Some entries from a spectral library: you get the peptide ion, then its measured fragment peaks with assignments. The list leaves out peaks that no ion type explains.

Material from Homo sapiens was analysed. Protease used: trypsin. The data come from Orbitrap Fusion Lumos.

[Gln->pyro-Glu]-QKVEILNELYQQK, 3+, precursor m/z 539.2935
136.08,64 (imm Y) / 147.11,32 (y1) / 240.13,35 (b2) / 258.15,34 (y2-NH3) / 385.22,42 (y3-H2O) /
386.20,26 (y3-NH3) / 468.24,33 (b4) / 566.29,100 (y4) / 581.33,86 (b5) / 679.38,33 (y5) /
694.41,29 (b6) / 808.41,39 (y6)
Probability: 99%

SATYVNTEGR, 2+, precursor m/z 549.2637
131.08,29 (a2) / 136.07,15 (imm Y) / 159.08,23 (b2) / 175.12,10 (y1) / 214.12,3 (internal-VN) /
216.10,4 (internal-NT) / 232.14,11 (y2) / 235.14,7 (internal-YV-CO) / 237.12,34 (internal-TY-CO) / 242.11,18 (b3-H2O) /
247.11,6 (internal-TY-H2O) / 260.12,24 (b3) / 263.14,6 (internal-YV) / 265.12,18 (internal-TY) / 361.19,4 (y3) /
377.18,14 (internal-YVN) / 405.18,11 (b4-H2O) / 423.18,4 (b4) / 461.22,8 (y8-H2O 2+) / 462.23,13 (y4) /
496.74,5 (y9-H2O 2+) / 540.26,4 (p-H2O 2+) / 558.26,3 (y5-H2O) / 559.25,7 (y5-NH3) / 576.27,80 (y5) /
658.32,5 (y6-NH3) / 675.34,100 (y6) / 821.39,3 (y7-NH3) / 838.40,54 (y7) / 921.44,4 (y8-H2O) /
939.45,39 (y8)
Probability: 99%

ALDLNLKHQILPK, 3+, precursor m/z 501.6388
129.10,22 (y1-H2O) / 130.09,5 (y1-NH3) / 147.11,13 (y1) / 157.13,100 (a2) / 185.13,19 (b2) /
199.18,26 (internal-IL-CO) / 200.14,4 (internal-LN-CO) / 201.12,19 (internal-LD-CO) / 211.14,3 (internal-LP) / 226.15,17 (y2-H2O) /
227.18,13 (internal-IL) / 228.13,6 (internal-LN) / 229.12,9 (internal-LD) / 242.15,3 (internal-QI) / 244.17,92 (y2) /
266.12,2 (internal-HQ) / 300.16,13 (b3) / 343.16,13 (internal-DLN) / 357.25,9 (y3) / 440.26,3 (y11 3+) /
456.25,7 (internal-LDLN) / 470.34,4 (y4) / 477.96,5 (y12 3+) / 488.82,5 (y8 2+) / 492.29,9 (internal-HQIL) /
545.84,10 (y9 2+) / 598.39,5 (y5) / 602.38,16 (y10 2+) / 650.89,3 (y11-H2O 2+) / 651.39,7 (y11-NH3 2+) /
659.89,60 (y11 2+) / 716.44,11 (y12 2+) / 716.94,12 (y12 2+ iso1) / 735.45,23 (y6) / 863.54,15 (y7) /
976.63,5 (y8) / 1090.67,4 (y9)
Probability: 99%

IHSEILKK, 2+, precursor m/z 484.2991
102.05,7 (imm E) / 110.07,65 (imm H) / 129.10,100 (y1-H2O) / 130.09,25 (y1-NH3) / 147.11,46 (y1) /
223.15,22 (a2) / 251.15,86 (b2) / 275.21,15 (y2) / 330.17,28 (internal-SEI) / 388.29,9 (y3) /
418.75,21 (y7-H2O 2+) / 419.24,25 (y7-NH3 2+) / 427.76,83 (y7 2+) / 443.25,10 (internal-SEIL) / 467.23,28 (b4) /
475.30,18 (p-H2O 2+) / 562.30,11 (b5-H2O) / 580.31,31 (b5) / 693.39,15 (b6) / 717.45,95 (y6) /
837.47,12 (y7-NH3) / 854.51,9 (y7)
Probability: 99%